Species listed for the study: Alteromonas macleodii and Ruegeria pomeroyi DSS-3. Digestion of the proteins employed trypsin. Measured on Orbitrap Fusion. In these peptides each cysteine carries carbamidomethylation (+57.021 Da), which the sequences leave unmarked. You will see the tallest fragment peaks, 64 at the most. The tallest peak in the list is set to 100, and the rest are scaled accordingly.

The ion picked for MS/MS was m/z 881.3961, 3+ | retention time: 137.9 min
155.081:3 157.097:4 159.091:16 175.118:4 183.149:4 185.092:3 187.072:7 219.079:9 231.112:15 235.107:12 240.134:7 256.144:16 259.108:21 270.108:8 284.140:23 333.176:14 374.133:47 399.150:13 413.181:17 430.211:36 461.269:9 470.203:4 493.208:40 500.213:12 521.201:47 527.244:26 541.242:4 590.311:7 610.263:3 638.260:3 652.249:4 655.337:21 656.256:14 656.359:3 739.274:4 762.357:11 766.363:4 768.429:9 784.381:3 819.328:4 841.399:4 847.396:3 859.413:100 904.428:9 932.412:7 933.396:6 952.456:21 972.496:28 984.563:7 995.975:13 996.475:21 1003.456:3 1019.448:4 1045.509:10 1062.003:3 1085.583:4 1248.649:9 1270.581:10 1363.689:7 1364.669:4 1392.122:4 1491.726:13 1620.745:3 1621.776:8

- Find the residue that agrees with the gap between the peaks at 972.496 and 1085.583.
  The match is leucine or isoleucine (L/I): gap 113.087, residue mass 113.084.

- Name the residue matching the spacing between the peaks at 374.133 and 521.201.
  It works out to 147.068, which fits phenylalanine (F) (residue mass 147.068).

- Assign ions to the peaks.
  155.081 → PG internal
157.097 → SP-CO internal
159.091 → W immonium
185.092 → SP internal
187.072 → y2-H2O
219.079 → MS internal
231.112 → a2
256.144 → PW-CO internal
259.108 → b2
270.108 → PGD internal
284.140 → PW internal
333.176 → y3
374.133 → b3
399.150 → PGDE internal
413.181 → PWE internal
430.211 → y8^2
461.269 → y4
470.203 → PWEG internal
493.208 → a4
500.213 → SPWE internal
521.201 → b4
527.244 → PGDEK internal
541.242 → PWEGA internal
590.311 → y5
652.249 → b5
655.337 → PGDEKK internal
739.274 → b6
762.357 → y7
841.399 → y8-H2O
859.413 → y8
952.456 → y17^2
972.496 → y9
995.975 → y18^2
996.475 → y18^2 13C
1085.583 → y10
1248.649 → y11
1363.689 → y12
1491.726 → y14
1620.745 → y15

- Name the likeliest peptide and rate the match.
  (-17.03)-QFDFMSPWEGADYILPGDEKKEG (prob. 0.99)

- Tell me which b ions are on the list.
  b2, b3, b4, b5 and b6.